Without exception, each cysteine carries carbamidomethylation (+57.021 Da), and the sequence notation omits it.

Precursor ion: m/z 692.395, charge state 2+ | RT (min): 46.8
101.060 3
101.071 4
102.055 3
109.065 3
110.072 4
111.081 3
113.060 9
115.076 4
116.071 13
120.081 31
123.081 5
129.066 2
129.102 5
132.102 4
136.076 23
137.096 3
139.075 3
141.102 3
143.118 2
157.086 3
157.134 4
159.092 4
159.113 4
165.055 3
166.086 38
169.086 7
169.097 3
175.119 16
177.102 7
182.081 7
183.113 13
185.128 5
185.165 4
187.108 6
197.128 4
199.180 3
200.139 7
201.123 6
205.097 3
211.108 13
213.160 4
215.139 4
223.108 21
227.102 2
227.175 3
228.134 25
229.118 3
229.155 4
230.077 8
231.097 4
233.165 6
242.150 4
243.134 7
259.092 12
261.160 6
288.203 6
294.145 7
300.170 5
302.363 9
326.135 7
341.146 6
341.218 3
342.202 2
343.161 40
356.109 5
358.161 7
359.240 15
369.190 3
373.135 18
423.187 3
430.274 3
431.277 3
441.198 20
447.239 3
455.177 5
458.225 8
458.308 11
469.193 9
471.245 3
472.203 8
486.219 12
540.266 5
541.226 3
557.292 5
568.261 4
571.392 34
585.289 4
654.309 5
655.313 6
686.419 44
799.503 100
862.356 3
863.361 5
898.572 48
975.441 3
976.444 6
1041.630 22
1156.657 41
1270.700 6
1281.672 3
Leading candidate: LNDE[+14.0157]VIDLVALR (confidence 0.90)
Formula: C61H106N16O20 | Calculated mass: 1382.7769 Da | Intensity explained: 60% | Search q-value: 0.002 | Precursor neutral mass: 1382.775 Da | Order taken from the database: none
Matched peaks:
175.12 → y1
288.20 → y2
359.24 → y3
458.31 → y4
571.39 → y5
686.42 → y6
799.50 → y7
898.57 → y8
1041.63 → y9
1156.66 → y10
1270.70 → y11
228.13 → b2
343.16 → b3
486.22 → b4
585.29 → b5
211.11 → b2-NH3
326.14 → b3-NH3
469.19 → b4-NH3
568.26 → b5-NH3
200.14 → a2
458.23 → a4
557.29 → a5
157.13 → internal-AL-CO
185.13 → internal-AL
185.17 → internal-VI-CO
201.12 → internal-ID-CO
213.16 → internal-VI
215.14 → internal-E[+14.0157]V-CO
229.12 → internal-ID
230.08 → internal-ND
231.10 → internal-DE[+14.0157]-CO
243.13 → internal-E[+14.0157]V
259.09 → internal-DE[+14.0157]
342.20 → internal-IDL
358.16 → internal-DE[+14.0157]V
373.14 → internal-NDE[+14.0157]
471.25 → internal-DE[+14.0157]VI
472.20 → internal-NDE[+14.0157]V

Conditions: Sample origin: Legionella pneumophila. Peptides were produced with trypsin as the protease. Fragment spectra were generated by HCD and measured on Q Exactive.